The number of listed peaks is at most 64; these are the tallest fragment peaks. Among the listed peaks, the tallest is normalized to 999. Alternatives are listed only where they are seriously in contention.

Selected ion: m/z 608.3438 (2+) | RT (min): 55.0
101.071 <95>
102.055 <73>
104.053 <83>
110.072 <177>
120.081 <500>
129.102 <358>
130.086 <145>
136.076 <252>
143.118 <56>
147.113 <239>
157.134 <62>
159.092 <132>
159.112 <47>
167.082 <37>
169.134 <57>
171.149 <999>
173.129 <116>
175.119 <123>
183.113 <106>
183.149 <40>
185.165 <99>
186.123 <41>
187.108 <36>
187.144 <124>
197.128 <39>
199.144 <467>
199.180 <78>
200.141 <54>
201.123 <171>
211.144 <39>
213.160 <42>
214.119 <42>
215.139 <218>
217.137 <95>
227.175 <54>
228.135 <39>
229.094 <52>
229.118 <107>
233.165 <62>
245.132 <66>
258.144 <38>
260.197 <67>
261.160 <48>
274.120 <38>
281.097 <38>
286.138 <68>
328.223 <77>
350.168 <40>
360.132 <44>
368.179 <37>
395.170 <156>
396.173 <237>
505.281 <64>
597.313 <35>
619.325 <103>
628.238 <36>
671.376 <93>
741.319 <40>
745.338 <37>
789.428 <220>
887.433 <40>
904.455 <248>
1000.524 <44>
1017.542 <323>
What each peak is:
147.113,y1 +K
260.197,y2 +L
505.281,y4 +NM
619.325,y5 +N
789.428,y7 +GL
904.455,y8 +D
1017.542,y9 +L
199.144,b2 +VV
129.102,y1-H2O
130.086,y1-NH3
887.433,y8-NH3
1000.524,y9-NH3
171.149,a2
286.138,int. LDG
360.132,int. NNM
104.053,M immonium
Candidate: VVLDGLNNMLK
Confidence: 99%
Could also be: none close
Chemical formula: C53H94N14O16S | Calculated mass: 1214.6693 Da | Bonds covered: 7 of 10 | Termini: one end was not made by the enzyme

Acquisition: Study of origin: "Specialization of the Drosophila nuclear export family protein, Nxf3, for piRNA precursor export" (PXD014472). In terms of species, the sample is from Drosophila melanogaster. Conditions of this sample: strain: w1118; material: ovary; genotype: wild type (control); time: 3-5 days old; treatment: Nxf3 immunoprecipitation; extract: anti-Nxf3 immunoprecipitate, on-bead trypsin digest. Proteolysis was carried out with trypsin. Spectra were recorded on Q Exactive HF using HCD fragmentation.